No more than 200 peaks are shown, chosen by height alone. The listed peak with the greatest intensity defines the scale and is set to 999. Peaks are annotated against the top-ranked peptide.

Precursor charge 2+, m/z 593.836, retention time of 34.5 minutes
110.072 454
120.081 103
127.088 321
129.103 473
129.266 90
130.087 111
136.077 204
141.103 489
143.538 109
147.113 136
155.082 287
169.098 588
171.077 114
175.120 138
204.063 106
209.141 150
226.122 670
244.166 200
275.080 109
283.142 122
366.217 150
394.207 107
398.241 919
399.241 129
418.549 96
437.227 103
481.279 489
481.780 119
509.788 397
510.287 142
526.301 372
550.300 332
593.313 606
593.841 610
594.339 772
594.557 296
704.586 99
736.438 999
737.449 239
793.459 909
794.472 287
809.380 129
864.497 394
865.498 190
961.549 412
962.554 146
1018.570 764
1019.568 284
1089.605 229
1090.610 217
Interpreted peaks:
127.088  GP-CO internal
129.103  y_1-H2O
130.087  y_1-NH3
141.103  a_2
147.113  y_1
155.082  GP internal
169.098  b_2
226.122  b_3
244.166  y_2
283.142  GPAG internal
366.217  a_5
394.207  b_5
398.241  y_4
399.241  y_4 iso1
481.279  y_11²⁺
481.780  y_11²⁺ iso1
509.788  y_12²⁺
510.287  y_12²⁺ iso1
526.301  y_6
736.438  y_8
793.459  y_9
864.497  y_10
865.498  y_10 iso1
961.549  y_11
962.554  y_11 iso1
1018.570  y_12
1019.568  y_12 iso1
1089.605  y_13
1090.610  y_13 iso1
Best hit: PAGPAGPIGAPGPK (0.99)
Mods: none
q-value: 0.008
From protein: Collagen alpha-1(I) chain isoform X1 (COL1A1, A0A6J0TM70)
Organism: Pogona vitticeps
Neutral mass: 1185.657 Da
Peptide ends: one end was not made by the enzyme

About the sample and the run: The study covers Anolis carolinensis and Pogona vitticeps. Sample conditions: material: back skin. Proteolytic enzyme: trypsin. MS instrument: Orbitrap Exploris 480 | fragmentation: HCD.